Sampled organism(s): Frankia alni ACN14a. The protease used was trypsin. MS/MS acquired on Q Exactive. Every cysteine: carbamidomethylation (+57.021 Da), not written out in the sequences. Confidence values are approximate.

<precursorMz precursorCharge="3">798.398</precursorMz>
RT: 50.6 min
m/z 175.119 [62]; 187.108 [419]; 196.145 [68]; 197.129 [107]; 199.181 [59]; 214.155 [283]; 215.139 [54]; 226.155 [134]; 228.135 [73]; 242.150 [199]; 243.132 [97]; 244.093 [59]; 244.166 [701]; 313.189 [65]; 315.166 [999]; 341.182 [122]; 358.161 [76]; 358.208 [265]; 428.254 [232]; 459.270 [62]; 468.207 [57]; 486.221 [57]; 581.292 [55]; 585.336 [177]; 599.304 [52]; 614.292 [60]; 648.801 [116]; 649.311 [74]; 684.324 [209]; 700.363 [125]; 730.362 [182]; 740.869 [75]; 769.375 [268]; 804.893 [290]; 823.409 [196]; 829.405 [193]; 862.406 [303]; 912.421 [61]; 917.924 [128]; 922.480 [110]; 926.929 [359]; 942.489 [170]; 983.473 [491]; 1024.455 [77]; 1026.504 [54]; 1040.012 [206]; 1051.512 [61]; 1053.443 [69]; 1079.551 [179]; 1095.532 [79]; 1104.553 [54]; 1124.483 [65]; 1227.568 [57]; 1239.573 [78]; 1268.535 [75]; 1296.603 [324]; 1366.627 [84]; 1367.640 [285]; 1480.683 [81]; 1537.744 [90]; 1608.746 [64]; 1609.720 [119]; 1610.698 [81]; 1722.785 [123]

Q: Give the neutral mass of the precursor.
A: Result 2392.172 Da; calc: (m/z − 1.00728) × 3.

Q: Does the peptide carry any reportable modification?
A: The answer is no.

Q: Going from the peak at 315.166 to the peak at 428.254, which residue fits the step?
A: It works out to 113.088, which fits leucine or isoleucine (L/I) (residue mass 113.084).

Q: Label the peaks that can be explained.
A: 244.166 [y2], 358.208 [y3], 585.336 [y5], 700.363 [y6], 829.405 [y7], 942.489 [y8], 1079.551 [y9], 1239.573 [y10], 1296.603 [y11], 648.801 [y11++], 1367.640 [y12], 684.324 [y12++], 740.869 [y13++], 1537.744 [y14], 769.375 [y14++], 804.893 [y15++], 862.406 [y16++], 926.929 [y17++], 983.473 [y18++], 1040.012 [y19++], 187.108 [b2], 315.166 [b3], 428.254 [b4], 226.155 [y2-H2O], 341.182 [y3-NH3], 917.924 [y17-H2O++], 1095.532 [y20-NH3++], 214.155 [int(QI-CO)], 215.139 [int(LE-CO)], 228.135 [int(VQ)], 242.150 [int(QI)], 243.132 [int(LE)], 244.093 [int(DQ)], 313.189 [int(AGLA)], 358.161 [int(LED)], 486.221 [int(LEDQ)]

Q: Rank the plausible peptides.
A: SVQILEDAGLAGCHLEDQVNPK
How sure: very strong, 99%

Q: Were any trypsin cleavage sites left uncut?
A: No site was missed.

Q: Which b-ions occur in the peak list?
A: b2, b3 and b4.

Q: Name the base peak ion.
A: Ion: b3. m/z: 315.166. Corresponds to the first 3 residues (SVQ), charge 1+.